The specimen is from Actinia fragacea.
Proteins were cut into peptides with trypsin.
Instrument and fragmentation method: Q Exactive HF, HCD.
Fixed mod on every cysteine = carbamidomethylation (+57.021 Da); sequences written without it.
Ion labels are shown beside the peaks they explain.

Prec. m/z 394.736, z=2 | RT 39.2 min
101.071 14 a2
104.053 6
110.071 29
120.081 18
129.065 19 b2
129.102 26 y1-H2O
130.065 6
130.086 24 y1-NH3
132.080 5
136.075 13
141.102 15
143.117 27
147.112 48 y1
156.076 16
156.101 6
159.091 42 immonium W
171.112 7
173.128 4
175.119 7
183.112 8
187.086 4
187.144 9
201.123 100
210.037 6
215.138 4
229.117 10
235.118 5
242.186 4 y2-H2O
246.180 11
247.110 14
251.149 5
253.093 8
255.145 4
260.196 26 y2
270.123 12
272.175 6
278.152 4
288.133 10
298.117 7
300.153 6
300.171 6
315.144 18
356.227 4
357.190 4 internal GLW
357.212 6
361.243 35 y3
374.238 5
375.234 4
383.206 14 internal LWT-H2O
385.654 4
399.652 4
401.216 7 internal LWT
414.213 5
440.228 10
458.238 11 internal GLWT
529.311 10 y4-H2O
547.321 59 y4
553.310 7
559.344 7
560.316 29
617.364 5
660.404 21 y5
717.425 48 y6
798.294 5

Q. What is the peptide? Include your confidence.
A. AGLWTIK (99%)

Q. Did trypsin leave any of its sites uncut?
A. There are none.

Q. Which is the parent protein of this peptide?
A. Acidic mammalian chitinase-like (LOC116305530, A0A6P8IZG9, Actinia tenebrosa), residues 189 to 195 (shared; other genes: 1).

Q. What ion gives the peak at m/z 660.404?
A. The ion y5 gives the peak at m/z 660.404; it corresponds to the last 5 residues (LWTIK), charge 1+.